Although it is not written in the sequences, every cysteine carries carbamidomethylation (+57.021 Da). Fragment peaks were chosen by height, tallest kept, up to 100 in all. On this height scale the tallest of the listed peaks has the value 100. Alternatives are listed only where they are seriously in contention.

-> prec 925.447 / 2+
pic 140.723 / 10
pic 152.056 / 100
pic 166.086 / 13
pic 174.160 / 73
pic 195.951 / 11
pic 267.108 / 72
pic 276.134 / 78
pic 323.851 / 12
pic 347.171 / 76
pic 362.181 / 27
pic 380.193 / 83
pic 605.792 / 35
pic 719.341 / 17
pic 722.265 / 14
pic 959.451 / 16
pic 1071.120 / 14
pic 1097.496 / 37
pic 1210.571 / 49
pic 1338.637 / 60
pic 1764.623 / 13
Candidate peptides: {"HEIPGGQYTNLQFQAF": 0.90}
Molecular formula: C85H120N22O25
Calculated mass: 1848.8795 Da
Intensity explained: 68%
Backbone bonds with an ion: 7 of 15
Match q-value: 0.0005
Species: Caenorhabditis elegans
Specificity: one end was not made by the enzyme
Annotation: 166.086: y1; 267.108: b2; 380.193: b3; 719.341: b7; 1097.496: b10; 1210.571: b11; 605.792: b11^2; 1338.637: b12; 347.171: y3-18; 362.181: b3-18; 276.134: internal-QF

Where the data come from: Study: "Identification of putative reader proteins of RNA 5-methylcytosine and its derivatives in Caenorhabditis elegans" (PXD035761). The sample was sourced from Caenorhabditis elegans. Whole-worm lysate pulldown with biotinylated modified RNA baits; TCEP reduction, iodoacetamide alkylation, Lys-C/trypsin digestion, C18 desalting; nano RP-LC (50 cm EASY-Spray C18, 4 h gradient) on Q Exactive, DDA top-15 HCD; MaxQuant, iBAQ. Experimental condition: material: whole worm lysate, RNA bait pulldown; time: gravid adult; medium: NGM plates with E. coli HB101. The protease here was trypsin. The mass spectrometer used for acquisition was Q Exactive. The software merged each recognised isotope cluster into one peak at charge 1.